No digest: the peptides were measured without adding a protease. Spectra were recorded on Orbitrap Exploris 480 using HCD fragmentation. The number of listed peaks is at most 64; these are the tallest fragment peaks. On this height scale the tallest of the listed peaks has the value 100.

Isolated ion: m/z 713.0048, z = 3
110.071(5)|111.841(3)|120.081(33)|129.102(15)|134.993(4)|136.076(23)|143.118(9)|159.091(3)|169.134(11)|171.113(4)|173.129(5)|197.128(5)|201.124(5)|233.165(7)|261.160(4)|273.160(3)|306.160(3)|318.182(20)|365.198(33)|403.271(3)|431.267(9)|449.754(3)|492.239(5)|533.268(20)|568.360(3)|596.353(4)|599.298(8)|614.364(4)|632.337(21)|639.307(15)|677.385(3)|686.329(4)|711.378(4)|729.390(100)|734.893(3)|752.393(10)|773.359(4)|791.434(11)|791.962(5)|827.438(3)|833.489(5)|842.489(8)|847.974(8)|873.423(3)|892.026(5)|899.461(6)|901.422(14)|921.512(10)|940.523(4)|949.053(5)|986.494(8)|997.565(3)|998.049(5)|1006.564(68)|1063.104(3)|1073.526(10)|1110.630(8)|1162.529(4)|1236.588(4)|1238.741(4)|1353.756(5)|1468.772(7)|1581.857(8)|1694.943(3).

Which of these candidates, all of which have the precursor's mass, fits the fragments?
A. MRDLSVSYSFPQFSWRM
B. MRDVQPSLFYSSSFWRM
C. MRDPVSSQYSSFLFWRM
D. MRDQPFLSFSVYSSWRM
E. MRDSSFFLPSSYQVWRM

Answer: C
Totals of matched b and y ions: 2 for A, 3 for B, 12 for C, 3 for D and 2 for E.

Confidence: 0.99
Peak assignments: imm(F) 120.08 | imm(Y) 136.08 | imm(W) 159.09 | y2 306.16 | y3 492.24 | b5 599.30 | y4 639.31 | b6 686.33 | y5 752.39 | b7 773.36 | a8 873.42 | y6 899.46 | b8 901.42 | y7 986.49 | y8 1073.53 | y9 1236.59